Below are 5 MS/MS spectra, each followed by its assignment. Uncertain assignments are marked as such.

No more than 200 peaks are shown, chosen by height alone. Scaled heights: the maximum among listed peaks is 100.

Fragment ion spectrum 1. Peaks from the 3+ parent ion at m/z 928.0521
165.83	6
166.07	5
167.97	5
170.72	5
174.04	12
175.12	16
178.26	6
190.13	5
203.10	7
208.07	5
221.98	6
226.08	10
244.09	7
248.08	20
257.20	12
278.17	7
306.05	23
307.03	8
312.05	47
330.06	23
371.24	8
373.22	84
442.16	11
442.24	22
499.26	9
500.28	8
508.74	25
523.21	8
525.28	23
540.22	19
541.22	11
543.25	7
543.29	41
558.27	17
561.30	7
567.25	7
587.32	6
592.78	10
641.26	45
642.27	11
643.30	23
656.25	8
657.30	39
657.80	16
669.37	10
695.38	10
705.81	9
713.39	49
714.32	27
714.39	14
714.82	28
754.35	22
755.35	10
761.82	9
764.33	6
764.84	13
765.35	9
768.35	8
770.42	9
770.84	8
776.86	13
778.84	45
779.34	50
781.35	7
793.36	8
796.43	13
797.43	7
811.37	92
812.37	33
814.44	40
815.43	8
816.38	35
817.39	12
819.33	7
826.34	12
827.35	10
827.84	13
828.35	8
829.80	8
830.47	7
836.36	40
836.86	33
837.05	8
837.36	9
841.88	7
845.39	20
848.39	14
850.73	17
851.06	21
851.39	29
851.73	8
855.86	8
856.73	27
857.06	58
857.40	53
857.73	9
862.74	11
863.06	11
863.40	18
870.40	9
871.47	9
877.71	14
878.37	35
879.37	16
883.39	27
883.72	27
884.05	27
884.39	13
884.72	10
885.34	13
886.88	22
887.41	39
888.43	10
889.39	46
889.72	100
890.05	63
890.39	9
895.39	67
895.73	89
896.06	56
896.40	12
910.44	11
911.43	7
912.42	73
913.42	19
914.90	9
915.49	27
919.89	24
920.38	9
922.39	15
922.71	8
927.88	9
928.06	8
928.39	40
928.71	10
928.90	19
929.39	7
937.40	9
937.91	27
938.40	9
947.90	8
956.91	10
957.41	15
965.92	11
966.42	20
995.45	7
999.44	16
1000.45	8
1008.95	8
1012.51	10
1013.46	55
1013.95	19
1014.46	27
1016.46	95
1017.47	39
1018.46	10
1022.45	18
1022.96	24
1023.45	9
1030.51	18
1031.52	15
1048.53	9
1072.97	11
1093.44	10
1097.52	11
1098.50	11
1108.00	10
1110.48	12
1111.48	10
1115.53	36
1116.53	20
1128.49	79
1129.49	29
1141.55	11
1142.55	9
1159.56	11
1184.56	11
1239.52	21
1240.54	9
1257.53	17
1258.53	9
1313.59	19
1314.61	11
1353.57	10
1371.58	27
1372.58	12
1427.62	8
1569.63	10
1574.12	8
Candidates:
- KKNESNDAEVS(ph)ENEDTTGLTS(ph)PTR (prob. 98%)
Calculated mass: 2781.1379 Da
Explained intensity: 58%
Bond coverage: 18 of 23
Peak annotations: 175.12 [y1], 203.10 [int TT], 226.08 [int NE-H2O], 244.09 [int NE], 257.20 [b2], 371.24 [b3], 373.22 [y3], 442.24 [y4-H3PO4], 500.28 [b4], 508.74 [b9(2+)], 540.22 [y4], 541.22 [y4 13C], 543.29 [y5-H3PO4], 558.27 [b10(2+)], 587.32 [b5], 592.78 [b11-H3PO4(2+)], 641.26 [y5], 642.27 [y5 13C], 657.30 [b12-H3PO4(2+)], 657.80 [b12-H3PO4(2+) 13C], 713.39 [y7-H3PO4], 714.32 [b13-H3PO4(2+)], 714.39 [y7-H3PO4 13C], 714.82 [b13-H3PO4(2+) 13C], 754.35 [y6], 755.35 [y6 13C], 778.84 [b14-H3PO4(2+)], 779.34 [b14-H3PO4(2+) 13C], 793.36 [y7-H2O], 811.37 [y7], 812.37 [y7 13C], 814.44 [y8-H3PO4], 815.43 [y8-H3PO4 13C], 816.38 [b7], 817.39 [b7 13C], 827.84 [b14(2+)], 828.35 [b14(2+) 13C], 836.36 [b15-H3PO4(2+)], 836.86 [b15-H3PO4(2+) 13C], 837.36 [b15-H3PO4(2+) 13C2], 885.34 [b15(2+)], 886.88 [b16-H3PO4(2+)], 895.39 [prec-H3PO4(3+)], 895.73 [prec-H3PO4(3+) 13C], 896.06 [prec-H3PO4(3+) 13C2], 896.40 [prec-H3PO4(3+) 13C3], 912.42 [y8], 913.42 [y8 13C], 915.49 [y9-H3PO4], 928.06 [prec(3+)], 937.40 [b17-H3PO4(2+)], 965.92 [b18-H3PO4(2+)], 966.42 [b18-H3PO4(2+) 13C], 995.45 [y9-H2O], 999.44 [b9-NH3], 1000.45 [b9-NH3 13C], 1013.46 [y9], 1014.46 [y9 13C], 1016.46 [b9], 1017.47 [b9 13C], 1018.46 [b9 13C2], 1022.45 [b19-H3PO4(2+)], 1022.96 [b19-H3PO4(2+) 13C], 1023.45 [b19-H3PO4(2+) 13C2], 1030.51 [y10-H3PO4], 1031.52 [y10-H3PO4 13C], 1072.97 [b20-H3PO4(2+)], 1097.52 [b10-H2O], 1098.50 [b10-NH3], 1110.48 [y10-H2O], 1111.48 [y10-H2O 13C], 1115.53 [b10], 1116.53 [b10 13C], 1128.49 [y10], 1129.49 [y10 13C], 1159.56 [y11-H3PO4], 1184.56 [b11-H3PO4], 1239.52 [y11-H2O], 1240.54 [y11-H2O 13C], 1257.53 [y11], 1258.53 [y11 13C], 1313.59 [b12-H3PO4], 1314.61 [b12-H3PO4 13C], 1353.57 [y12-H2O], 1371.58 [y12], 1372.58 [y12 13C], 1569.63 [y14-H3PO4]

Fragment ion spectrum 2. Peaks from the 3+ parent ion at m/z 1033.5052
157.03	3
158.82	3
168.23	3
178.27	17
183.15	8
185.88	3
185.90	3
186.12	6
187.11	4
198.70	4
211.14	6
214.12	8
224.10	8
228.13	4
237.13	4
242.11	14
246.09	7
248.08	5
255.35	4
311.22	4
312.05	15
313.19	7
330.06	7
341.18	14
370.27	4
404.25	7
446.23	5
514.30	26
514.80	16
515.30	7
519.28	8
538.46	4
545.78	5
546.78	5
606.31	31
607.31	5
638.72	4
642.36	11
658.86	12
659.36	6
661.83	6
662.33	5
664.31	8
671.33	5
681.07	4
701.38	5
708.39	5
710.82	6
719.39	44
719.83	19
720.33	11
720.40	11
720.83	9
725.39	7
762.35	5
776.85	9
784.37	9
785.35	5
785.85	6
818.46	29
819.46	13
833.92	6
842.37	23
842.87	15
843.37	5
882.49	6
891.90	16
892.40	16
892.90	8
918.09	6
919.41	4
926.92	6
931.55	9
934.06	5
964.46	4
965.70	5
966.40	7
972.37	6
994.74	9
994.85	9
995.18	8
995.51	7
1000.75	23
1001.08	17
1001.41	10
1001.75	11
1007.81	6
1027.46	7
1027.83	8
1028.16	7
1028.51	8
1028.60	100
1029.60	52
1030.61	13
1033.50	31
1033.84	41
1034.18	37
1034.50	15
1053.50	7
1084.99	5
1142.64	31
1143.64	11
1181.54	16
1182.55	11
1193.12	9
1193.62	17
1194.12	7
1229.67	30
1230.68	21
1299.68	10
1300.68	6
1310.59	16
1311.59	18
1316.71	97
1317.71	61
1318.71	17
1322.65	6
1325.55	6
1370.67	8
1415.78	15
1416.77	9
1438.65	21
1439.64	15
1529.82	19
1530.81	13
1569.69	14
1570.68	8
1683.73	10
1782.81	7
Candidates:
- ATSVSTS(ph)PKLEEQMNVSSNPIVLSDKEK (prob. 85%)
- ATSVST(ph)SPKLEEQMNVSSNPIVLSDKEK (prob. 5%)
Calculated mass: 3097.4890 Da
Explained intensity: 75%
Bond coverage: 18 of 27
Peak annotations, assuming the first: 183.15 [int PI-CO], 186.12 [int NV-CO], 187.11 [int SV], 211.14 [int PI], 214.12 [int NV], 242.11 [b3-H2O], 246.09 [int MN], 341.18 [b4-H2O], 404.25 [y3], 446.23 [b5], 519.28 [y4], 606.31 [y5], 607.31 [y5 13C], 658.86 [y12(2+)], 659.36 [y12(2+) 13C], 701.38 [y6-H2O], 708.39 [y13(2+)], 710.82 [b13-H2O(2+)], 719.39 [y6], 719.83 [b13(2+)], 720.33 [b13(2+) 13C], 720.40 [y6 13C], 720.83 [b13(2+) 13C2], 725.39 [int PKLEEQ], 785.35 [b14(2+)], 785.85 [b14(2+) 13C], 818.46 [y7], 819.46 [y7 13C], 842.37 [b15(2+)], 842.87 [b15(2+) 13C], 843.37 [b15(2+) 13C2], 891.90 [b16(2+)], 892.40 [b16(2+) 13C], 892.90 [b16(2+) 13C2], 931.55 [y8], 1027.83 [prec-NH3(3+)], 1028.16 [prec-NH3(3+) 13C], 1028.51 [prec-NH3(3+) 13C2], 1028.60 [y9], 1029.60 [y9 13C], 1030.61 [y9 13C2], 1033.50 [prec(3+)], 1033.84 [prec(3+) 13C], 1034.18 [prec(3+) 13C2], 1034.50 [prec(3+) 13C3], 1142.64 [y10], 1143.64 [y10 13C], 1181.54 [b11], 1182.55 [b11 13C], 1193.12 [y21(2+)], 1193.62 [y21(2+) 13C], 1194.12 [y21(2+) 13C2], 1229.67 [y11], 1230.68 [y11 13C], 1299.68 [y12-NH3], 1300.68 [y12-NH3 13C], 1310.59 [b12], 1311.59 [b12 13C], 1316.71 [y12], 1317.71 [y12 13C], 1318.71 [y12 13C2], 1370.67 [y24(2+)], 1415.78 [y13], 1416.77 [y13 13C], 1438.65 [b13], 1439.64 [b13 13C], 1529.82 [y14], 1530.81 [y14 13C], 1569.69 [b14], 1570.68 [b14 13C], 1683.73 [b15], 1782.81 [b16]

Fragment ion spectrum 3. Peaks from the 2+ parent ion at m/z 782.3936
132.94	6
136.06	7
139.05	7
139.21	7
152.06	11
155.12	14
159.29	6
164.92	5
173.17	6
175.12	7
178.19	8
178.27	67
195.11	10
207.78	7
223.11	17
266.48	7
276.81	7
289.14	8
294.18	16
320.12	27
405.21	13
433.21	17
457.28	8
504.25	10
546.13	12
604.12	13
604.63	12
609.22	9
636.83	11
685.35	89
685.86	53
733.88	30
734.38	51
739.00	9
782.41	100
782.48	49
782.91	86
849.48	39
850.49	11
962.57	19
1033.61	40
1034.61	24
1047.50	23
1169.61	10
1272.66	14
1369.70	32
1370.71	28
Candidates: unassigned

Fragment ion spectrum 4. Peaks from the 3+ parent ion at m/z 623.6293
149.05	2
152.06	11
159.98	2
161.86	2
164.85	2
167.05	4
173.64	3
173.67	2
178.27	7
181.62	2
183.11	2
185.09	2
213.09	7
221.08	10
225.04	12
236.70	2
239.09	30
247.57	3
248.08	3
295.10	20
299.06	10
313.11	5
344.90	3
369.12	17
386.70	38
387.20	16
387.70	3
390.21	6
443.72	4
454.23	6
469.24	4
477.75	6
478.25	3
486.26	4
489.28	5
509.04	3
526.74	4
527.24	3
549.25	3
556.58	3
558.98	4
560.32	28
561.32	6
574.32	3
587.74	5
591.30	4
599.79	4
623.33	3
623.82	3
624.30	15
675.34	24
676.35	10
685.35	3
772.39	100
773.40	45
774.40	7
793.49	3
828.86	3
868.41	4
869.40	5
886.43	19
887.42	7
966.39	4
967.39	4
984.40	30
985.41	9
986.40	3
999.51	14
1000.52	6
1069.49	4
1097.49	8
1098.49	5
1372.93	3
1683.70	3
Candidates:
- LKSSES(ph)ASNIPDAVNTR (prob. 40%)
- LKSS(ph)ESASNIPDAVNTR (prob. 25%)
- LKS(ph)SESASNIPDAVNTR (prob. 25%)
Peak annotations, assuming the first: 185.09 [int PD-CO], 213.09 [int PD], 386.70 [y7(2+)], 387.20 [y7(2+) 13C], 387.70 [y7(2+) 13C2], 390.21 [y3], 443.72 [b9-H3PO4(2+)], 489.28 [y4], 549.25 [b10(2+)], 560.32 [y5], 561.32 [y5 13C], 675.34 [y6], 676.35 [y6 13C], 685.35 [b7-H3PO4], 772.39 [y7], 773.40 [y7 13C], 774.40 [y7 13C2], 886.43 [b9-H3PO4], 887.42 [b9-H3PO4 13C], 966.39 [b9-H2O], 967.39 [b9-H2O 13C], 984.40 [b9], 985.41 [b9 13C], 986.40 [b9 13C2], 1069.49 [a10], 1097.49 [b10], 1098.49 [b10 13C]

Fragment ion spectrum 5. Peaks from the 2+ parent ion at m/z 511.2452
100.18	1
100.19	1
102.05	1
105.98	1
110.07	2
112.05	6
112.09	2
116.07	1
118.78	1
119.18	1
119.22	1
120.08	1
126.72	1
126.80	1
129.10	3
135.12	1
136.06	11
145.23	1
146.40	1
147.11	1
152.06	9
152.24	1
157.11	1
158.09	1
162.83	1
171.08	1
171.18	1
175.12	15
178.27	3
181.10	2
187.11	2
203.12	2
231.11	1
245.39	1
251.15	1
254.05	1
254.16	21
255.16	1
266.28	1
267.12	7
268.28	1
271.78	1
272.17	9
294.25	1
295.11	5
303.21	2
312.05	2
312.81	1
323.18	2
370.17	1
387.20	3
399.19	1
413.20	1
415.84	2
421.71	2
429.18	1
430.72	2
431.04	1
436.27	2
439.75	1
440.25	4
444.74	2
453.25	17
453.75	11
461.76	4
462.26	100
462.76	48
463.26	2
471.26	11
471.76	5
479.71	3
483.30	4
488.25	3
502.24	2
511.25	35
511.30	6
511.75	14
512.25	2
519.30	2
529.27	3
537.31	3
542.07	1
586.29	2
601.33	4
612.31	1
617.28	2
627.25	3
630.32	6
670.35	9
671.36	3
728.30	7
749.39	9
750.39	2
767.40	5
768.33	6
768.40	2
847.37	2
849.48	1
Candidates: no confident match

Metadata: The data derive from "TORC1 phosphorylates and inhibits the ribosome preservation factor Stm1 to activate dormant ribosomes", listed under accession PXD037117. Species listed for the study: Saccharomyces cerevisiae and Homo sapiens. The study asks how TORC1 controls dormant ribosomes held by the preservation factor Stm1 under rapamycin or nitrogen starvation, and whether TORC1 phosphorylates Stm1 on re-feeding; the mammalian ortholog SERBP1 is also studied. MS/MS acquired on Orbitrap Fusion Lumos.